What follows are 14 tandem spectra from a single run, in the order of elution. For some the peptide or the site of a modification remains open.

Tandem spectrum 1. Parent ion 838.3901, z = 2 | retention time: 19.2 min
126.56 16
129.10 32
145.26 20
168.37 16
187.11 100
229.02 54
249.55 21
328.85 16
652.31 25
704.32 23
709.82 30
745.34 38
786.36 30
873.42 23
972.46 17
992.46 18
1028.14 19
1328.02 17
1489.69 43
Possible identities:
1. KASTDNSPSSKAEDAPA (0.90)
Elemental formula: C67H110N20O30
Calculated mass: 1674.7697 Da
What each peak is:
| m/z | ion |
|---|---|
| 187.11 | y2 |
| 652.31 | b13²⁺ |
| 704.32 | b7 |
| 709.82 | b14²⁺ |
| 745.34 | b15²⁺ |
| 972.46 | y10 |
| 1489.69 | b15 |

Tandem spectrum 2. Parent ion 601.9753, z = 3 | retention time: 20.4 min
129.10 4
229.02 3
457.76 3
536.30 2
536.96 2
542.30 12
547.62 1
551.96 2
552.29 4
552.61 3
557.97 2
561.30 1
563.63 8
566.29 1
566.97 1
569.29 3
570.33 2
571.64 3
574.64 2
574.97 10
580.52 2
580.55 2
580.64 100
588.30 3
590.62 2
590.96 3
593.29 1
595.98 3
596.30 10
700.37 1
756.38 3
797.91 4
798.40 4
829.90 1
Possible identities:
1. KM[+15.9949]EAEREAVRQGIRD (0.60)
What each peak is:
| m/z | ion |
|---|---|
| 457.76 | y8²⁺ |
| 580.64 | parent-CH4SO³⁺ |
| 588.30 | y5 |
| 595.98 | parent-H2O³⁺ |
| 596.30 | parent-NH3³⁺ |
| 700.37 | y12²⁺ |
| 756.38 | y13-NH3²⁺ |
| 829.90 | y14-NH3²⁺ |

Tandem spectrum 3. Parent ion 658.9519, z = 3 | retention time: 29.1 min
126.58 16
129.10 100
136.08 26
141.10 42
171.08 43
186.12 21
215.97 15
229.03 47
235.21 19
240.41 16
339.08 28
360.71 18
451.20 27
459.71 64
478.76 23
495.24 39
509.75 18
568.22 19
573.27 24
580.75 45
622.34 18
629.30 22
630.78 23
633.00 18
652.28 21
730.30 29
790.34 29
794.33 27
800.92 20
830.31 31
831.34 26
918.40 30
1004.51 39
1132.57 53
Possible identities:
1. KERC[+57.0215]SEQVQDFTKC[+57.0215]C[+57.0215] (0.90)
Elemental formula: C78H127N25O29S3
Calculated mass: 1973.8394 Da
What each peak is:
| m/z | ion |
|---|---|
| 339.08 | y2 |
| 451.20 | b7-NH3²⁺ |
| 459.71 | b7²⁺ |
| 568.22 | y4 |
| 573.27 | b9²⁺ |
| 630.78 | b10²⁺ |
| 790.34 | b6 |
| 830.31 | y6 |
| 918.40 | b7 |

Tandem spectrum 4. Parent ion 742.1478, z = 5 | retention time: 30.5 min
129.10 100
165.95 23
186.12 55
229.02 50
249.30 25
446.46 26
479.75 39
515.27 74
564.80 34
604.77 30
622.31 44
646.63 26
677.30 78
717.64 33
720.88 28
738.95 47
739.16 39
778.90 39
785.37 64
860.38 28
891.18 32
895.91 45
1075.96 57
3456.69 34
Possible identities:
1. KGESRSEALAVDGAGKPGAEEAQDPEGKGEQEHSQQ (0.60)
What each peak is:
| m/z | ion |
|---|---|
| 186.12 | b2 |
| 479.75 | b9²⁺ |
| 515.27 | b10²⁺ |
| 564.80 | b11²⁺ |
| 622.31 | b12²⁺ |
| 677.30 | y12²⁺ |
| 717.64 | y20³⁺ |
| 778.90 | b16²⁺ |
| 785.37 | b24³⁺ |
| 860.38 | y25³⁺ |
| 1075.96 | y20²⁺ |

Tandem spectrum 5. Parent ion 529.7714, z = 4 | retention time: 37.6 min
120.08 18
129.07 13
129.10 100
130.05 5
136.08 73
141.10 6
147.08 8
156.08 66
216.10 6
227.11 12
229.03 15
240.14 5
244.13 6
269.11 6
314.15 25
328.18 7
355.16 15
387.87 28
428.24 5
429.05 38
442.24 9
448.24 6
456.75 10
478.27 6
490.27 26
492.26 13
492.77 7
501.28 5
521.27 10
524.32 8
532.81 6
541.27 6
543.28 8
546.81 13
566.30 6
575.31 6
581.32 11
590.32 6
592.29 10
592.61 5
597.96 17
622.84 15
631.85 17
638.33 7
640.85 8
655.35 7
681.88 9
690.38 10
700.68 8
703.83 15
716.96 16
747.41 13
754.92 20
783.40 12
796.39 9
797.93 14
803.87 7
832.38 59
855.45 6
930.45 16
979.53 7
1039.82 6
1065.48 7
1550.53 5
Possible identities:
1. KTVKHGAGAEISTVNPEQYS (0.90)
Elemental formula: C91H146N26O32
Calculated mass: 2115.0596 Da
What each peak is:
| m/z | ion |
|---|---|
| 136.08 | imm(Y) |
| 269.11 | y2 |
| 355.16 | int PEQ |
| 490.27 | b10²⁺ |
| 546.81 | b11²⁺ |
| 581.32 | b12-H2O²⁺ |
| 590.32 | b12²⁺ |
| 631.85 | b13-H2O²⁺ |
| 640.85 | b13²⁺ |
| 681.88 | b14-NH3²⁺ |
| 690.38 | b14²⁺ |
| 747.41 | b15²⁺ |
| 979.53 | b10 |

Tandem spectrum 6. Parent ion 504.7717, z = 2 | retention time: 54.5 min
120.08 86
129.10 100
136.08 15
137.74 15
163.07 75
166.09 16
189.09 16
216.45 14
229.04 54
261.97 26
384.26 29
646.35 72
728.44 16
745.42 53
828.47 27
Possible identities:
1. KGVVFDVTSG (0.90)
Elemental formula: C45H73N11O15
Calculated mass: 1007.5288 Da
What each peak is:
| m/z | ion |
|---|---|
| 120.08 | imm(F) |
| 163.07 | y2 |
| 189.09 | int TS |
| 384.26 | b4 |
| 646.35 | b6 |
| 745.42 | b7 |
| 828.47 | b8-H2O |

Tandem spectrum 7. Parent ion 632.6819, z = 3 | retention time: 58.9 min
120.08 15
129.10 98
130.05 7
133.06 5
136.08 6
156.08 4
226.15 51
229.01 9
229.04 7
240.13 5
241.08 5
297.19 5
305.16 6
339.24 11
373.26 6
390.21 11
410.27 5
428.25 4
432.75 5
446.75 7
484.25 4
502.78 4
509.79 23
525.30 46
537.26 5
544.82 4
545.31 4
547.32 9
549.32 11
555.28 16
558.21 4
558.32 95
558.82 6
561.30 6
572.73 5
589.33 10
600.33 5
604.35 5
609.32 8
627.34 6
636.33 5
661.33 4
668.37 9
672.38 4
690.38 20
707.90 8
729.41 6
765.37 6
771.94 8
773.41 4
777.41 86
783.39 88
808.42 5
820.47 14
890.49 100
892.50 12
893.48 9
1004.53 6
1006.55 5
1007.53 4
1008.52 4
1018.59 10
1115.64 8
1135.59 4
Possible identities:
1. KGGQTHLGLPVFNTVKEA (0.90)
Elemental formula: C85H138N24O25
Calculated mass: 1895.0265 Da
What each peak is:
| m/z | ion |
|---|---|
| 120.08 | imm(F) |
| 305.16 | b6²⁺ |
| 390.21 | b8²⁺ |
| 428.25 | y4-H2O |
| 446.75 | b9²⁺ |
| 502.78 | y9²⁺ |
| 544.82 | b11²⁺ |
| 547.32 | y5 |
| 609.32 | b6 |
| 808.42 | y7 |
| 892.50 | b9 |
| 1004.53 | y9 |

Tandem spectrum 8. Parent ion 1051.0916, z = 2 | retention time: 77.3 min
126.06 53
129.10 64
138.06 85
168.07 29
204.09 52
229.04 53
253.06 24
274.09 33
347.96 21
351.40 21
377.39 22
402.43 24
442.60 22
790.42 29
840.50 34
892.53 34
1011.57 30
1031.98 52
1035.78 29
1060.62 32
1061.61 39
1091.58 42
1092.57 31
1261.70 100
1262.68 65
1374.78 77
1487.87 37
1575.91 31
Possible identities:
1. KVNNASLIGLGYTQTLRPGV (0.60)
What each peak is:
| m/z | ion |
|---|---|
| 840.50 | b8 |
| 1091.58 | y10 |
| 1261.70 | y12 |
| 1374.78 | y13 |
| 1487.87 | y14 |

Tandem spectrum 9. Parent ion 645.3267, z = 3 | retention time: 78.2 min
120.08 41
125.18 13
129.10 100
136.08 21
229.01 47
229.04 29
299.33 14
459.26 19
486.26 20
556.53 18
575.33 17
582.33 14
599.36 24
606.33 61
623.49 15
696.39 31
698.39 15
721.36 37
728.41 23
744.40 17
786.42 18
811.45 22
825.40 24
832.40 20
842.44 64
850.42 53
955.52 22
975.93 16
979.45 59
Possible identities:
1. KAGTQIENIEEDFRNGL (0.99)
Elemental formula: C82H132N24O30
Calculated mass: 1932.9541 Da
What each peak is:
| m/z | ion |
|---|---|
| 120.08 | b3-H2O²⁺ |
| 459.26 | y4 |
| 486.26 | b5 |
| 582.33 | b6-NH3 |
| 599.36 | b6 |
| 606.33 | y5 |
| 721.36 | y6 |
| 825.40 | b8-NH3 |
| 832.40 | y7-H2O |
| 842.44 | b8 |
| 850.42 | y7 |
| 955.52 | b9 |
| 979.45 | y8 |

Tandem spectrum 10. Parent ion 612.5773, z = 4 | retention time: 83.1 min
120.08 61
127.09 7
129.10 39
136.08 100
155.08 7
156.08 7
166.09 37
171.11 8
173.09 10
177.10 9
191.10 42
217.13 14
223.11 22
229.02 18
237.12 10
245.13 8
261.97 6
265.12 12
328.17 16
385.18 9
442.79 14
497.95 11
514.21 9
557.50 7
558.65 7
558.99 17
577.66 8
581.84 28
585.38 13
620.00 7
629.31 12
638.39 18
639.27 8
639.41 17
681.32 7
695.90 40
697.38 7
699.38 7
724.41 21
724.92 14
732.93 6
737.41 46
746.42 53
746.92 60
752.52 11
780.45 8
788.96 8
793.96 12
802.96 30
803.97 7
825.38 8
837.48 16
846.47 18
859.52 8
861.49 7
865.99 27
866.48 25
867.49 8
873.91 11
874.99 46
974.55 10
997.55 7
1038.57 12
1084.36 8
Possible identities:
1. KRALVAIGTHDLDTLSGPFTYTA (0.90)
Elemental formula: C110H175N29O34
Calculated mass: 2446.2856 Da
What each peak is:
| m/z | ion |
|---|---|
| 120.08 | imm(F) |
| 127.09 | int GP-CO |
| 136.08 | imm(Y) |
| 155.08 | int GP |
| 171.11 | int VA |
| 173.09 | y2-H2O |
| 191.10 | y2 |
| 217.13 | int PF-CO |
| 237.12 | int TY-CO |
| 245.13 | int PF |
| 265.12 | int TY |
| 497.95 | b14³⁺ |
| 581.84 | b11²⁺ |
| 638.39 | b12²⁺ |
| 681.32 | y6-H2O |
| 695.90 | b13²⁺ |
| 737.41 | b14-H2O²⁺ |
| 746.42 | b14²⁺ |
| 746.92 | b14²⁺ iso1 |
| 752.52 | b7 |
| 793.96 | b15-H2O²⁺ |
| 802.96 | b15²⁺ |
| 825.38 | y8-H2O |
| 837.48 | b16-H2O²⁺ |
| 846.47 | b16²⁺ |
| 865.99 | b17-H2O²⁺ |
| 866.48 | b17-NH3²⁺ |
| 874.99 | b17²⁺ |
| 1038.57 | b20-H2O²⁺ |

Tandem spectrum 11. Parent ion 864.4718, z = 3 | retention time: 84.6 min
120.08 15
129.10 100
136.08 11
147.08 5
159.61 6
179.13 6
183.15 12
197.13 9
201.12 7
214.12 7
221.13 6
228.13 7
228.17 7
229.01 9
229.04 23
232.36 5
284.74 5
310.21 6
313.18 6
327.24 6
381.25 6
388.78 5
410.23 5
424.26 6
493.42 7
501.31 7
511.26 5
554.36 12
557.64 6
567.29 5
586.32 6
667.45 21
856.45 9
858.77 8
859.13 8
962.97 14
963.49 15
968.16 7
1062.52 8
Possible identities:
1. KVVNIIPVIAKADTM[+15.9949]TLEEKSEF (0.60)
What each peak is:
| m/z | ion |
|---|---|
| 120.08 | imm(F) |
| 228.17 | b2 |
| 310.21 | b3-NH3 |
| 313.18 | int VVN |
| 327.24 | b3 |
| 381.25 | int PVIA |
| 424.26 | b4-NH3 |
| 554.36 | b5 |
| 667.45 | b6 |
| 962.97 | y17²⁺ |

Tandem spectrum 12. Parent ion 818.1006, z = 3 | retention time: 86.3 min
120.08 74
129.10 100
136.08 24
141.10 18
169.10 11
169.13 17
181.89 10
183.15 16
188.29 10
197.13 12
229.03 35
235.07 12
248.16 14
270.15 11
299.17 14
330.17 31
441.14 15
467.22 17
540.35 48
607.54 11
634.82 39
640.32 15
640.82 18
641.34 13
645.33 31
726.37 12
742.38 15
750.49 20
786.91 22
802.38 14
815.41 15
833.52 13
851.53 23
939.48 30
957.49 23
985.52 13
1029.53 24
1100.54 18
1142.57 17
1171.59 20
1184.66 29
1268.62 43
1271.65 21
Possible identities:
1. KQGLLPLTFADPADYNKIHPVD (0.90)
Elemental formula: C113H174N28O33
Calculated mass: 2451.2798 Da
What each peak is:
| m/z | ion |
|---|---|
| 120.08 | b2-H2O²⁺ |
| 136.08 | imm(Y) |
| 141.10 | int PA-CO |
| 169.10 | int PA |
| 169.13 | int PV-CO |
| 197.13 | int PV |
| 299.17 | int QGL |
| 330.17 | y3 |
| 467.22 | y4 |
| 540.35 | b5 |
| 634.82 | y11²⁺ |
| 645.33 | int PLTFAD |
| 750.49 | b7 |
| 833.52 | b8-H2O |
| 851.53 | b8 |
| 985.52 | y8 |
| 1100.54 | y9 |
| 1171.59 | y10 |
| 1184.66 | b11 |
| 1268.62 | y11 |

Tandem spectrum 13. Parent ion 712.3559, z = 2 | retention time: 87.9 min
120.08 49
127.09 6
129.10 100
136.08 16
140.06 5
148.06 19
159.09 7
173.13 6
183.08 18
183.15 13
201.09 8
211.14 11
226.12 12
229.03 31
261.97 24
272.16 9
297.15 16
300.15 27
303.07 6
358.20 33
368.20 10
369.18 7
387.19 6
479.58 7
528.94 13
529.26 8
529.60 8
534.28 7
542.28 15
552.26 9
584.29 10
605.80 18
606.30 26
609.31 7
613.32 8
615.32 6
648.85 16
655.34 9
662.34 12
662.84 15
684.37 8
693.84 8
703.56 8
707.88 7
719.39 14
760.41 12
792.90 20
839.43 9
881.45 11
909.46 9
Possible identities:
1. [+42.0106]-SAVSQPQAAPSPLE (0.99)
Elemental formula: C61H98N16O23
Calculated mass: 1422.6991 Da
What each peak is:
| m/z | ion |
|---|---|
| 148.06 | y1 |
| 183.08 | b2-H2O |
| 201.09 | b2 |
| 272.16 | a3 |
| 297.15 | int PQA |
| 300.15 | b3 |
| 358.20 | y3 |
| 369.18 | b4-H2O |
| 387.19 | b4 |
| 542.28 | y5 |
| 613.32 | y6 |
| 909.46 | y9 |

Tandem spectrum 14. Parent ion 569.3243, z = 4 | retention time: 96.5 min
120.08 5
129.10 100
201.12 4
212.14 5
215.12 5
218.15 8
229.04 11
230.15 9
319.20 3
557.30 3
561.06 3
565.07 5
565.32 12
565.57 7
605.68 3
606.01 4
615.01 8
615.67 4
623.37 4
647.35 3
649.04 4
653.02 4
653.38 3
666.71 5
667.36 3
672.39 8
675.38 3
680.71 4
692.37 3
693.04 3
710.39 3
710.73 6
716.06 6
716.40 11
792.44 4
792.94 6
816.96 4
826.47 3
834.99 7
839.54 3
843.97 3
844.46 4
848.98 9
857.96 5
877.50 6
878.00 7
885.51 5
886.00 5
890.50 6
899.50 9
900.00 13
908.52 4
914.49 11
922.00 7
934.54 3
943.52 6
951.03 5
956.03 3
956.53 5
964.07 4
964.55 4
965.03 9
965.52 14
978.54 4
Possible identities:
1. KMFGIDRDAIAQAVRGLITKA (0.90)
Elemental formula: C100H172N30O28S
Calculated mass: 2273.2678 Da
What each peak is:
| m/z | ion |
|---|---|
| 120.08 | imm(F) |
| 201.12 | y2-NH3 |
| 218.15 | y2 |
| 319.20 | y3 |
| 565.07 | parent-NH3⁴⁺ |
| 565.32 | parent-NH3⁴⁺ iso1 |
| 565.57 | parent-NH3⁴⁺ iso2 |
| 615.01 | b17³⁺ |
| 623.37 | y18³⁺ |
| 672.39 | y19³⁺ |
| 716.06 | y20³⁺ |
| 716.40 | y20³⁺ iso1 |
| 839.54 | y8-H2O |
| 922.00 | b17²⁺ |
| 934.54 | y18²⁺ |
| 978.54 | b18²⁺ |

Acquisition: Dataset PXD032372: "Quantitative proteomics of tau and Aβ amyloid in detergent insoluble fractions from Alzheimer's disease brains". Sampled organism(s): Homo sapiens. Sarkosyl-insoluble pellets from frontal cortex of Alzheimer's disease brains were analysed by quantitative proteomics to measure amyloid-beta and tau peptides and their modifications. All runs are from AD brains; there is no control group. Experimental condition: material: frontal cortex; clinical group: Alzheimer's disease. Peptides were generated by digestion with Lys-N. Precursors were fragmented using HCD; instrument: Orbitrap Eclipse.